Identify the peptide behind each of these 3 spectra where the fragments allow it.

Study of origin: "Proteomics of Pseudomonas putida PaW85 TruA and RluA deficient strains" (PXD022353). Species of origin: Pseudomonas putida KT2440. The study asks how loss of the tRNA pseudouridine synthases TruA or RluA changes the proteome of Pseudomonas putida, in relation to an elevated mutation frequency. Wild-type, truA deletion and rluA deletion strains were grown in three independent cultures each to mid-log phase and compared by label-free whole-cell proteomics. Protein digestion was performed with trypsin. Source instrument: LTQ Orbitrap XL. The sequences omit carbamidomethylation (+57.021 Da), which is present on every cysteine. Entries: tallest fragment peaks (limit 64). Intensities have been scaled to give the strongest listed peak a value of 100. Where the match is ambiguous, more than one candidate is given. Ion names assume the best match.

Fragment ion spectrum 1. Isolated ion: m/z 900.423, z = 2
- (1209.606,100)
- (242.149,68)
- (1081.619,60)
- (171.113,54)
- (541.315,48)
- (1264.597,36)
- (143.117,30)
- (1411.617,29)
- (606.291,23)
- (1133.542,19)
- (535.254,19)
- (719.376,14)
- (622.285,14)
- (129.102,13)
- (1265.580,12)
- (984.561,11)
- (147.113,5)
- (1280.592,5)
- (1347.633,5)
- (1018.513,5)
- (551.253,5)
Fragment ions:
y1 +K: 147.11
y5: 535.25
y6 +A: 606.29
y7 +L: 719.38
y10 +DAL: 1018.51
y11 +D: 1133.54
y12 +M: 1264.60
y13 +M[Oxidation]: 1411.62
b2 +AV: 171.11
b3 +A: 242.15
b12: 1265.58
y1-H2O: 129.10
y13-CH4SO: 1347.63
a2: 143.12
Peptide call: AVAFM[Oxidation]MDDALLAGEMAK
Certainty: fair, 65%
Not ruled out: AVAFMM[Oxidation]DDALLAGEMAK [speculative, 30%]
Same sequence; the site is what is uncertain.
Species: Pseudomonas putida

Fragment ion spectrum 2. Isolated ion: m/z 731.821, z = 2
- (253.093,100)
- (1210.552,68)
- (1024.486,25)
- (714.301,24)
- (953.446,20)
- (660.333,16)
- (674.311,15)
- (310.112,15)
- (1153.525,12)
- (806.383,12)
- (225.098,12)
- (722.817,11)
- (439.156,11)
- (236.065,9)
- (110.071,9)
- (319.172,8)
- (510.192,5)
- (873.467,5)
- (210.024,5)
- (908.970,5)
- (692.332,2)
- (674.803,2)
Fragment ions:
y3 +SGR: 319.17
y6 +MLE: 692.33
y7 +N: 806.38
y8 +F: 953.45
y9 +A: 1024.49
y10 +E: 1153.53
y11 +G: 1210.55
y12++ +H: 674.31
b2 +DH: 253.09
b3 +G: 310.11
b4 +E: 439.16
b5 +A: 510.19
a2: 225.10
p-H2O++: 722.82
immonium H: 110.07
Peptide call: DHGEAFNMLESGR
Certainty: firm, 99%
Not ruled out: -
Formula: C60H91N19O22S
Intensity explained: 83%
Species: Pseudomonas putida
Residues the ladder does not order: M8-E10, S11-R13

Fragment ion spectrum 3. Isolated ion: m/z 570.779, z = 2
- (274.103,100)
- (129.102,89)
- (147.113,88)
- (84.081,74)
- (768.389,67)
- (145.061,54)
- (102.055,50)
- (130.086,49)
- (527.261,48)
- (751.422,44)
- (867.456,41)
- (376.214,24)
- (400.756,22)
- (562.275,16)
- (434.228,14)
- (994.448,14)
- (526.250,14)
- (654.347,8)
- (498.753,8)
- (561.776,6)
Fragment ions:
y1 +K: 147.11
y4 +SYE: 526.25
y5 +K: 654.35
y6 +N: 768.39
y7 +V: 867.46
y7++: 434.23
y8++ +E: 498.75
y9++ +G: 527.26
b2 +SG: 145.06
b3 +E: 274.10
b9: 994.45
y1-H2O: 129.10
y1-NH3: 130.09
p-H2O++: 561.78
immonium K-NH3: 84.08
immonium E: 102.06
Peptide call: SGEVNKSYEK
Certainty: firm, 99%
Not ruled out: -
Formula: C48H77N13O19
Intensity explained: 87%
Species: Pseudomonas putida
Residues the ladder does not order: S7-E9